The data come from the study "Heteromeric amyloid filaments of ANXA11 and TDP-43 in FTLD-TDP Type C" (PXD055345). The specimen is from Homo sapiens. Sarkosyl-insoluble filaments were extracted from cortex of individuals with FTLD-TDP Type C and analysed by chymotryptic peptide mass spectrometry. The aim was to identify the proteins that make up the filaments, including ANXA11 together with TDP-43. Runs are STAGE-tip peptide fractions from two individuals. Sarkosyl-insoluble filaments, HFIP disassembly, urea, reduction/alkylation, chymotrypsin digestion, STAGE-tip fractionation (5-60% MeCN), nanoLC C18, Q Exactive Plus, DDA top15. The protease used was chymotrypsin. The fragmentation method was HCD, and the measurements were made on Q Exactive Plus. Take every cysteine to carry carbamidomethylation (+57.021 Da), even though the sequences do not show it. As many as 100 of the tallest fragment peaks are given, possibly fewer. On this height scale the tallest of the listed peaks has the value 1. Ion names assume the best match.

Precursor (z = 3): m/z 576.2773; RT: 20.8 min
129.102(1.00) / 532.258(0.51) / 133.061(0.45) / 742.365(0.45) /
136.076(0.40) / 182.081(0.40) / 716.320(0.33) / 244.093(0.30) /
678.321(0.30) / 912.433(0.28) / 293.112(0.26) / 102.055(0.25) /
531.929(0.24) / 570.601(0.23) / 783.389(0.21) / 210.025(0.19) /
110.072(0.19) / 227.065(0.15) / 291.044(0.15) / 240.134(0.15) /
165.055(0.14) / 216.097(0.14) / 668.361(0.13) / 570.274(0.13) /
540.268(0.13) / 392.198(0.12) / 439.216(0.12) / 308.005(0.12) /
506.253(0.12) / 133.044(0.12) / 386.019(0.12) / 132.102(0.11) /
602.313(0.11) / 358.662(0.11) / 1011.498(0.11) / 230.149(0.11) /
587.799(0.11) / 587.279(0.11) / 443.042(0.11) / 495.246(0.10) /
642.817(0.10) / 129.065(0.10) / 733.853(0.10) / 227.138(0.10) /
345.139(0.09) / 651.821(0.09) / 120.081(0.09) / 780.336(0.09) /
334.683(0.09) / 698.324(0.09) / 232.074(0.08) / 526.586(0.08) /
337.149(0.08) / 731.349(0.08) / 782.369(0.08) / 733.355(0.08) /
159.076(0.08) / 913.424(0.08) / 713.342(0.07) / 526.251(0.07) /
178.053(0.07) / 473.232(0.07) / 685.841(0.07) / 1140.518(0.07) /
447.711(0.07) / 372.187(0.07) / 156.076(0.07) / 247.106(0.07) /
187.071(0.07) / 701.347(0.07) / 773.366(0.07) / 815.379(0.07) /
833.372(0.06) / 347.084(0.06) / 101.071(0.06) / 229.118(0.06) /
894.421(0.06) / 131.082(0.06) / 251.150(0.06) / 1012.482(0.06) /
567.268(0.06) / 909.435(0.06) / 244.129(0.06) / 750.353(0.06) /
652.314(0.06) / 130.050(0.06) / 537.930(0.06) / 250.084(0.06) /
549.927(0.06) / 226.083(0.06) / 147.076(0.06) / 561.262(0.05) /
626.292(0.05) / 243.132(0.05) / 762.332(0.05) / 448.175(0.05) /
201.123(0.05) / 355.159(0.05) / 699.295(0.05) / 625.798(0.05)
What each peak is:
182.081 → y1
439.216 → y3
540.268 → y4
668.361 → y5
334.683 → y5++
783.389 → y6
392.198 → y6++
912.433 → y7
1011.498 → y8
506.253 → y8++
678.321 → y11++
742.365 → y12++
495.246 → y12+++
537.930 → y13+++
244.093 → b2
372.187 → b3
587.279 → b5
716.320 → b6
358.662 → b6++
815.379 → b7
773.366 → b13++
293.112 → y2-H2O
894.421 → y7-H2O
447.711 → y7-H2O++
625.798 → y10-H2O++
626.292 → y10-NH3++
733.355 → y12-H2O++
733.853 → y12-NH3++
226.083 → b2-H2O
227.065 → b2-NH3
355.159 → b3-NH3
699.295 → b6-NH3
216.097 → a2
570.274 → parent-H2O+++
570.601 → parent-NH3+++
201.123 → internal EV-CO
229.118 → internal EV
230.149 → internal KT
244.129 → internal DK
345.139 → internal SQE
473.232 → internal KSQE
101.071 → Q immonium
102.055 → E immonium
136.076 → Y immonium
Best match: DQKSQEVEDKTKEY
Assignment confidence: near certain
Alternatives: none
PTMs: none
Molecular formula: C72H115N19O30
Matched intensity: 49%
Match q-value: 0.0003
Protein match: Kinesin-1 heavy chain (KIF5B, P33176)
Residues: 503-516
Taxon: Homo sapiens
Neutral mass: 1725.810 Da